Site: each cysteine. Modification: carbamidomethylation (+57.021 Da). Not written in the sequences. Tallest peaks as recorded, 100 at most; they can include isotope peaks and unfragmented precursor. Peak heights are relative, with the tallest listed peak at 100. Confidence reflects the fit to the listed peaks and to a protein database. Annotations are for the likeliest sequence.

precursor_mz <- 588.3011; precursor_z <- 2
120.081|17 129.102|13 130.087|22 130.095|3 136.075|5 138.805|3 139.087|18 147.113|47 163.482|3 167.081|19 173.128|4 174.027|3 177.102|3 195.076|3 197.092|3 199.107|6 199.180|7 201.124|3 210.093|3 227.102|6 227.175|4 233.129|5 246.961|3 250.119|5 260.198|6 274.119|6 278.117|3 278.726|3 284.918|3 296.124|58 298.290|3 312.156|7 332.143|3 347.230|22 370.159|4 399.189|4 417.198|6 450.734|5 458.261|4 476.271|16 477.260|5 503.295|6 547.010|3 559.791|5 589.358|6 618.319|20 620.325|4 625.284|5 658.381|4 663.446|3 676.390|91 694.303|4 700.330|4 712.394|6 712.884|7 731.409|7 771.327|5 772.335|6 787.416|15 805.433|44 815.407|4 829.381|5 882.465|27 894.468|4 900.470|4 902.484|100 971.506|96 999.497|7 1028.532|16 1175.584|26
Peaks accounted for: 147.113 [y1 +K], 260.198 [y2 +I], 347.230 [y3 +S], 476.271 [y4 +E], 676.390 [y6 +SI], 805.433 [y7 +E], 902.484 [y8 +P], 971.506 [y9 +S[Dehydrated]], 559.791 [y10++ +F], 274.119 [b3 +GFS[Dehydrated]], 700.330 [b7], 829.381 [b8 +E], 129.102 [y1-H2O], 130.087 [y1-NH3], 458.261 [y4-H2O], 658.381 [y6-H2O], 787.416 [y7-H2O], 177.102 [a2], 139.087 [int(S[Dehydrated]P-CO)], 167.081 [int(S[Dehydrated]P)], 173.128 [int(SI-CO)], 199.107 [int(PE-CO)], 201.124 [int(SI)], 227.102 [int(PE)], 296.124 [int(S[Dehydrated]PE)], 417.198 [int(SIES)], 120.081 [imm. F]
Likeliest peptide: GFS[Dehydrated]PESIESIK 90%
Mods: dehydration on S3; Calculated mass: 1174.5870 Da; Bond coverage: 9 of 10; From protein: Uncharacterized protein LOC113499552 (LOC113499552, A0A7E5W5V6); Position in protein: 125-135; Protein's organism: Trichoplusia ni; Measured neutral mass: 1174.588 Da; Order not fixed by the main ion series: S6-I7

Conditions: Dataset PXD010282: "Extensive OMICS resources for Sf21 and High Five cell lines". Species in the dataset: Spodoptera frugiperda and Trichoplusia ni. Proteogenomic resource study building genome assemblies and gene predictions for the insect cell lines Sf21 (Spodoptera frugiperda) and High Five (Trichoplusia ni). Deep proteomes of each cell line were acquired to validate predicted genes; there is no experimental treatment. Sample details: strain: High Five; material: cells; extract: tryptic peptides, high pH reversed-phase prefractionated; method: MaxQuant Andromeda peak list, HCD FTMS. The digestion used trypsin. Multiply charged fragments may be listed at their singly charged m/z, since the data were charge-deconvoluted.